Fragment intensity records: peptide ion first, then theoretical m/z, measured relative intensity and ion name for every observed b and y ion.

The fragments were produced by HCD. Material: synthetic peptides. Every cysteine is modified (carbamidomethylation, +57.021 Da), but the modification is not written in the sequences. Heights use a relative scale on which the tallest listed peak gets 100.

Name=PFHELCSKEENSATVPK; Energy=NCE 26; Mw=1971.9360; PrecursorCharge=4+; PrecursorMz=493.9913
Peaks
871.377 <3> = b7
815.862 <7> = b14++
784.345 <3> = b6
765.338 <7> = b13++
729.820 <31> = b12++
686.304 <26> = b11++
675.322 <24> = y12++
629.282 <18> = b10++
625.968 <10> = y16+++
624.314 <9> = b5
602.351 <16> = y6
595.307 <12> = y11++
564.761 <2> = b9++
544.244 <5> = b14+++
515.319 <21> = y5
511.230 <14> = b4
510.561 <3> = b13+++
500.239 <2> = b8++
488.245 <10> = y13+++
486.882 <13> = b12+++
457.871 <6> = b11+++
444.282 <58> = y4
419.857 <5> = b10+++
392.676 <7> = b6++
382.187 <8> = b3
343.234 <12> = y3
312.661 <14> = b5++
301.679 <1> = y6++
256.119 <6> = b4++
245.128 <1> = b2
244.166 <100> = y2
222.644 <5> = y4++
147.113 <8> = y1

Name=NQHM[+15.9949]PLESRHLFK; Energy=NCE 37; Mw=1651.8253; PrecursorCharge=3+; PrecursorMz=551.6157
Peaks
1126.637 <68> = y9
1029.584 <14> = y8
916.500 <28> = y7
787.457 <27> = y6
637.340 <10> = y10++
623.791 <20> = b10++
563.822 <45> = y9++
527.203 <15> = b4
394.232 <19> = y6++
380.168 <26> = b3
294.181 <45> = y2
243.109 <11> = b2
147.113 <100> = y1

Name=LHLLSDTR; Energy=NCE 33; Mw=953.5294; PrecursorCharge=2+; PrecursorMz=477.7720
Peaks
841.453 <12> = y7
704.394 <69> = y6
591.310 <41> = y5
421.230 <42> = y7++
364.234 <25> = b3
276.167 <80> = y2
251.150 <100> = b2
175.119 <61> = y1

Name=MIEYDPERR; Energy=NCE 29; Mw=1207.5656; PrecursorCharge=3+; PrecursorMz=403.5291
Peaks
835.406 <1> = y6
672.342 <1> = y5
557.315 <5> = y4
539.270 <33> = y8++
482.728 <44> = y7++
418.206 <12> = y6++
336.675 <2> = y5++
331.220 <6> = y2
279.161 <100> = y4++
245.132 <4> = b2
175.119 <15> = y1
166.114 <5> = y2++

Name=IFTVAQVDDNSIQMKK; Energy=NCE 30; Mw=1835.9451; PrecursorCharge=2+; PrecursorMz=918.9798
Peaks
1576.800 <11> = y14
1475.752 <29> = y13
1376.684 <100> = y12
1305.647 <61> = y11
1177.588 <74> = y10
1078.520 <99> = y9
963.493 <16> = y8
874.467 <10> = b8
862.438 <28> = y15++
848.466 <32> = y7
788.904 <59> = y14++
759.440 <11> = b7
738.380 <13> = y13++
688.846 <48> = y12++
534.307 <14> = y4
532.313 <11> = b5
406.248 <15> = y3
362.207 <69> = b3
275.208 <12> = y2
261.160 <69> = b2
147.113 <32> = y1

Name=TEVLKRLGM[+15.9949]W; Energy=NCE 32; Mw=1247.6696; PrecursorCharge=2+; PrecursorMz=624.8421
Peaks
1147.629 <2> = y9
1044.587 <2> = b9
1018.587 <27> = y8
919.518 <40> = y7
897.552 <6> = b8
840.530 <4> = b7
806.434 <36> = y6
727.446 <8> = b6
678.339 <19> = y5
574.318 <11> = y9++
571.345 <3> = b5
522.797 <6> = b9++
522.238 <2> = y4
509.797 <35> = y8++
460.263 <9> = y7++
449.279 <1> = b8++
443.250 <4> = b4
409.154 <2> = y3
403.721 <2> = y6++
352.133 <4> = y2
330.166 <35> = b3
231.098 <100> = b2
205.097 <6> = y1